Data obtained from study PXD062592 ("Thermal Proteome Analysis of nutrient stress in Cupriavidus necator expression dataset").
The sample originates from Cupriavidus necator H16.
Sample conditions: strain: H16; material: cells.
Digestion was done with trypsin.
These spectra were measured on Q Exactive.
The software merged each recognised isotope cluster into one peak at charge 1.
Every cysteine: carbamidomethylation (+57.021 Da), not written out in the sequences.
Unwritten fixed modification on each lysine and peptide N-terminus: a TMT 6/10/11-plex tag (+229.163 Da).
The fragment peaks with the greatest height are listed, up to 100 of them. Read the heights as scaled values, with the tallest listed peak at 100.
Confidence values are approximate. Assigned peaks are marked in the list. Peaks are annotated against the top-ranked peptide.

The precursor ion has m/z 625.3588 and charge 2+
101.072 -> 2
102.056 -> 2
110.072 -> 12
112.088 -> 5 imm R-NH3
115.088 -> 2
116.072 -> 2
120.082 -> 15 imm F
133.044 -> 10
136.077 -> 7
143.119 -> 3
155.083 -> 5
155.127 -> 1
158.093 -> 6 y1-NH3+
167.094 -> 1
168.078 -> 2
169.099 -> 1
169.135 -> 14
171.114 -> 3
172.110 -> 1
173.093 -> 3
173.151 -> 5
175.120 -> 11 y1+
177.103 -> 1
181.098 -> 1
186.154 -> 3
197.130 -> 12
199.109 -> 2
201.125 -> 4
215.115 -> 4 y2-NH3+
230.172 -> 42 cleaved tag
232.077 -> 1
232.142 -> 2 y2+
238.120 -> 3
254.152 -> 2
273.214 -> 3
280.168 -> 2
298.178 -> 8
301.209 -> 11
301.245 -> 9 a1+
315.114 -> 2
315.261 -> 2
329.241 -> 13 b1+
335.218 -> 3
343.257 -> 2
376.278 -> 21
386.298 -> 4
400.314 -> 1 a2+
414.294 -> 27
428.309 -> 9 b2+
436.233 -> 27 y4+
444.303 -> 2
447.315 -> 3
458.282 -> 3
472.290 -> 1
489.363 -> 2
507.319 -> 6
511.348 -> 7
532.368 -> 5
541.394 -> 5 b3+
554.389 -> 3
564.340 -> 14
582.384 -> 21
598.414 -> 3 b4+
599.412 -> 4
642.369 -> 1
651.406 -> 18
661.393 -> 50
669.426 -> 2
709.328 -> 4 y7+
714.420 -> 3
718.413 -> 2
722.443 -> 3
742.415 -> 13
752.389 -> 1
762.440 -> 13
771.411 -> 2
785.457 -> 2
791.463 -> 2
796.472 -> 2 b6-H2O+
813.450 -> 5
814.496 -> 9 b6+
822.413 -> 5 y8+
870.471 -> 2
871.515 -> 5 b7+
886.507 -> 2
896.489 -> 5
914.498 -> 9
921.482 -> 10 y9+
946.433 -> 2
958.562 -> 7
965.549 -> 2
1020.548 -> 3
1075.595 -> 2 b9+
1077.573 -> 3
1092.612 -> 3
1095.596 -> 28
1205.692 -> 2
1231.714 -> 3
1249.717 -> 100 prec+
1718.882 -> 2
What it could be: {"VVLGTDGFGR": 0.99}
Intensity explained: 39%
Precursor neutral mass: 1248.703 Da
Cleavage: one end was not made by the enzyme
Order taken from the database: T5-D6